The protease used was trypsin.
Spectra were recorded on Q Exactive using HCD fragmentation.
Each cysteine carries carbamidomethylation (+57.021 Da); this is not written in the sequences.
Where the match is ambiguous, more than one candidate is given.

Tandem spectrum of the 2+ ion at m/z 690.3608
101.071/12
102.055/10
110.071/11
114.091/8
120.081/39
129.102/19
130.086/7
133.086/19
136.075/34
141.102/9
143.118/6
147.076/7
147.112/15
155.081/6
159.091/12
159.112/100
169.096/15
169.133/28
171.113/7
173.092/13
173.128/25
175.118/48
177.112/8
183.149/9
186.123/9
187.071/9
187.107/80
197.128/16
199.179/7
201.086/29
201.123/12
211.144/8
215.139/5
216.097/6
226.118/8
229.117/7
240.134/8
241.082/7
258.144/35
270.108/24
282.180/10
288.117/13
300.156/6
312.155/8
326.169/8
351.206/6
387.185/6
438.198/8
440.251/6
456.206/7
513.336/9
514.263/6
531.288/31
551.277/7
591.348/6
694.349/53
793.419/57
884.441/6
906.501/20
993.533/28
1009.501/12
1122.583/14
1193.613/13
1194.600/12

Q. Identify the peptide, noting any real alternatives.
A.
* SVAESIVYGALDR: confident

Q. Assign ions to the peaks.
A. 102.055 -> imm. E, 136.075 -> imm. Y, 143.118 -> internal VA-CO, 159.112 -> a2, 169.096 -> b2-H2O, 171.113 -> internal VA, 173.092 -> internal AE-CO, 173.128 -> internal SI-CO, 175.118 -> y1, 187.107 -> b2, 201.086 -> internal AE, 201.123 -> internal SI, 229.117 -> internal LD, 240.134 -> b3-H2O, 258.144 -> b3, 270.108 -> internal AES-H2O, 288.117 -> internal AES, 300.156 -> internal VAE, 387.185 -> b4, 456.206 -> b5-H2O, 514.263 -> y5-NH3, 531.288 -> y5, 694.349 -> y6, 793.419 -> y7, 906.501 -> y8, 993.533 -> y9, 1122.583 -> y10, 1193.613 -> y11